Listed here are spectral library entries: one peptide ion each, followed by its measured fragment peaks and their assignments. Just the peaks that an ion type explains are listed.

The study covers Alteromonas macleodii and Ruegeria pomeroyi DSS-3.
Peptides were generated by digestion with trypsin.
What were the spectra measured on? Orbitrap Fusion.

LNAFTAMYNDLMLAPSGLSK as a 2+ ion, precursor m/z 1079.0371
171.113  3 internal GL;
173.092  8 internal TA;
186.087  5 internal NA;
228.134  33 b2;
234.145  9 y2;
242.114  5 internal PSG;
299.171  34 b3;
302.149  7 internal AFT-H2O;
320.160  5 internal AFT;
333.155  5 internal NAF;
355.197  8 internal PSGL;
393.138  3 internal YND;
404.251  7 y4;
442.227  4 internal PSGLS;
491.283  4 y5;
570.327  8 y6-H2O;
588.335  100 y6;
600.312  4 b6-H2O;
659.372  41 y7;
772.459  14 y8;
903.494  11 y9;
1016.575  4 y10;
1131.605  6 y11;
1245.645  13 y12;
1408.709  15 y13;
1539.739  10 y14;
1610.785  7 y15;
1611.787  8 y15 isotope;
1711.853  7 y16
Conf.: 99%

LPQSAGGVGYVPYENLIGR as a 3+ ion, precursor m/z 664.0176
158.092  10 y1-NH3;
175.119  24 y1;
183.149  8 a2;
186.087  11 internal AGG;
211.144  6 b2;
232.140  7 y2;
285.156  5 internal AGGV;
313.150  7 internal PQS;
345.224  7 y3;
390.167  5 internal PYE;
481.259  26 y8 2+;
572.352  14 y5;
611.318  6 b7;
617.293  5 internal PYENL;
701.396  22 y6;
710.383  6 b8;
749.401  8 b9-H2O;
767.405  23 b9;
864.457  22 y7;
902.471  7 a10;
930.466  13 b10;
961.509  100 y8
Conf.: 99%

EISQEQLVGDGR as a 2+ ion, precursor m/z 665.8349
158.092  15 y1-NH3;
175.119  13 y1;
198.087  11 internal SQ-H2O;
215.116  4 y2-NH3;
215.139  96 a2;
216.098  40 internal SQ;
225.123  15 b2-H2O;
230.113  6 internal QE-CO;
232.140  100 y2;
240.097  6 internal QE-H2O;
243.133  16 b2;
258.108  14 internal QE;
311.170  8 internal ISQ-H2O;
312.155  16 b3-H2O;
329.183  6 internal ISQ;
345.140  16 internal SQE;
347.164  8 y3;
387.158  6 y4-NH3;
404.188  82 y4;
440.214  11 b4-H2O;
473.199  7 internal SQEQ;
492.247  5 y9-H2O 2+;
503.257  56 y5;
569.256  17 b5-H2O;
616.341  46 y6;
726.392  5 y7-H2O;
727.374  14 y7-NH3;
744.398  43 y7;
810.396  5 b7-H2O;
855.429  10 y8-H2O;
873.442  56 y8;
984.474  7 y9-NH3;
1001.505  15 y9;
1070.524  4 y10-H2O;
1088.532  67 y10
Conf.: 99%